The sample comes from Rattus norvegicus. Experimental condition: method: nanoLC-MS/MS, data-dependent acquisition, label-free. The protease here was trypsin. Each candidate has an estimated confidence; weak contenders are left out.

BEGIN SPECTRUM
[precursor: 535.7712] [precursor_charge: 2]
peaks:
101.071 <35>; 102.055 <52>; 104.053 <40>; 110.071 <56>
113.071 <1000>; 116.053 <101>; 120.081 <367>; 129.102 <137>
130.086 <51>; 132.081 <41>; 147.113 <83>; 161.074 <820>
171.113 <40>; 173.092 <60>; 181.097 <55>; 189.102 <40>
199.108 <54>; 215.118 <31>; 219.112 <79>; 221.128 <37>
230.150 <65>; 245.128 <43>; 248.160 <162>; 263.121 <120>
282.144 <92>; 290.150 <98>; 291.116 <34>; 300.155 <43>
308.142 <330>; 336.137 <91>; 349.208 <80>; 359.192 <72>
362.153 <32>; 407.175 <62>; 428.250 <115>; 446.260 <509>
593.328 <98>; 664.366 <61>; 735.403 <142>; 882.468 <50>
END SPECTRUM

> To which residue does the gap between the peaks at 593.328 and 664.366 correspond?
The step is 71.038; alanine (A) has residue mass 71.037 and matches it.

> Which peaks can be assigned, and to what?
147.113 y1 +K
248.160 y2 +T
349.208 y3 +T
446.260 y4 +P
593.328 y5 +F
664.366 y6 +A
735.403 y7 +A
882.468 y8 +F
336.137 b2 +[Carbamidomethyl]-MF
407.175 b3 +A
129.102 y1-H2O
130.086 y1-NH3
230.150 y2-H2O
428.250 y4-H2O
215.118 y4-NH3^2+
161.074 a1
308.142 a2
171.113 int PT-CO
181.097 int PT-H2O
199.108 int PT
219.112 int FA
245.128 int FP
282.144 int PTT-H2O
290.150 int FAA
300.155 int PTT
104.053 M immonium
120.081 F immonium

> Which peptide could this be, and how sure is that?
* [Carbamidomethyl]-MFAAFPTTK	high, 85%
* M[Carbamidomethyl]FAAFPTTK	very low, 5%

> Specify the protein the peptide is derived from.
Hemoglobin subunit alpha-1/2 (Hba1, P01946), residues 33 to 41 (other genes whose proteins hold it: 5).

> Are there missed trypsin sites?
No missed cleavages.

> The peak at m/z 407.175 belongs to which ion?
The ion b3 gives the peak at m/z 407.175; it corresponds to the first 3 residues (MFA), charge 1+.

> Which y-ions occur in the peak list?
y1, y2, y3, y4, y5, y6, y7 and y8.